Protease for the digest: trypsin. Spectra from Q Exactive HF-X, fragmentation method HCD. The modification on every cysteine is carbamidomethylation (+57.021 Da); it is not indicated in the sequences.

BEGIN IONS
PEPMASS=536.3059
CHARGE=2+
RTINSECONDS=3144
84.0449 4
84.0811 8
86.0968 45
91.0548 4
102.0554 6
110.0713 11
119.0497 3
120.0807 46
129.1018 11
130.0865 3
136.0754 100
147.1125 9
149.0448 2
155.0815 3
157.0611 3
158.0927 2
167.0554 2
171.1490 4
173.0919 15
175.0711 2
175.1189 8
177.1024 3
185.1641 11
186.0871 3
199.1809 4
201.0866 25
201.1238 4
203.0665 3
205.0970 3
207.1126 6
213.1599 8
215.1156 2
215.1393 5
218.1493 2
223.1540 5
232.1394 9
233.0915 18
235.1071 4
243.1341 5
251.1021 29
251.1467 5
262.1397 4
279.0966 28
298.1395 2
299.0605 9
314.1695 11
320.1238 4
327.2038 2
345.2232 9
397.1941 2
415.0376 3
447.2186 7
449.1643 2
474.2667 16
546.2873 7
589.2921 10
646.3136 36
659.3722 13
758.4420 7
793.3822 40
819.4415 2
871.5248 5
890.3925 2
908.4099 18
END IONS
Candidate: AELVLVNADK
Posterior probability: 0.99
Modified residues: none
Formula: C47H82N12O16
Calculated monoisotopic mass: 1070.5972 Da
Share of listed intensity explained: 27%
Backbone bonds with an ion: 7 of 9
Labelled peaks: 147.11 y1 | 262.14 y2 | 447.22 y4 | 546.29 y5 | 659.37 y6 | 758.44 y7 | 871.52 y8 | 201.09 b2 | 314.17 b3 | 129.10 y1-H2O | 130.09 y1-NH3 | 173.09 a2 | 327.20 internal LVN | 84.04 immonium E-H2O | 84.08 immonium K-NH3 | 86.10 immonium L/I | 102.06 immonium E